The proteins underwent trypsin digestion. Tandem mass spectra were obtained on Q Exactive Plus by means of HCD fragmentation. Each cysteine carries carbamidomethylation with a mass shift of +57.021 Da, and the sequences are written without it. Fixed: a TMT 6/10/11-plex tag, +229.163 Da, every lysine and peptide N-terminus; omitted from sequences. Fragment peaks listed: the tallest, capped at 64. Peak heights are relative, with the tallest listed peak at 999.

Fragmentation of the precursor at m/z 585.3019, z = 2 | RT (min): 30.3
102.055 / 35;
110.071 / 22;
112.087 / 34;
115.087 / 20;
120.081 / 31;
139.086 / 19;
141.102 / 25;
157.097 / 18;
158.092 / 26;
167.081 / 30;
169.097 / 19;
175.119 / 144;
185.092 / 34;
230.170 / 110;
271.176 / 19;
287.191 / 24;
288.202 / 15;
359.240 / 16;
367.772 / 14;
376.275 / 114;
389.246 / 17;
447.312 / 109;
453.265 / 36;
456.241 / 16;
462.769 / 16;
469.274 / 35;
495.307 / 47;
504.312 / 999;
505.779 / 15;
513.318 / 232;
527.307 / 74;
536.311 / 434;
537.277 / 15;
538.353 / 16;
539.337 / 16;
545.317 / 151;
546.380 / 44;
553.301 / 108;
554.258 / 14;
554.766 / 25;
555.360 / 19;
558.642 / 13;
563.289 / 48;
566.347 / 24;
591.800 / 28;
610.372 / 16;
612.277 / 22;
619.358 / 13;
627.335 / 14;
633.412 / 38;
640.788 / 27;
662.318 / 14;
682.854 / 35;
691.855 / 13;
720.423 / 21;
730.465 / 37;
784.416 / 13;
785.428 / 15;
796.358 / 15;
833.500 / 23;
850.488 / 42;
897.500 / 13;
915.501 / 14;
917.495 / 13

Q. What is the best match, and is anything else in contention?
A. GPS(+79.97)LM(+15.99)ALR (0.99)

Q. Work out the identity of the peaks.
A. {"112.087": "immonium R-17", "158.092": "y1-17", "175.119": "y1", "230.170": "tag ion", "271.176": "y2-17", "287.191": "b1", "288.202": "y2", "359.240": "y3", "453.265": "b3-98", "536.311": "parent-98^2+", "553.301": "parent-64^2+", "555.360": "y5-64", "566.347": "b4-98", "619.358": "y5", "784.416": "b6-98", "785.428": "y7-98", "897.500": "b7-98"}

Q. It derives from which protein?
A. non-specific serine/threonine protein kinase (taok2a, A0A8M3AQT9), residues 1091 to 1098; it is shared, with other genes numbering 1.

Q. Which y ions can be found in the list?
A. y1, y2, y3 and y5.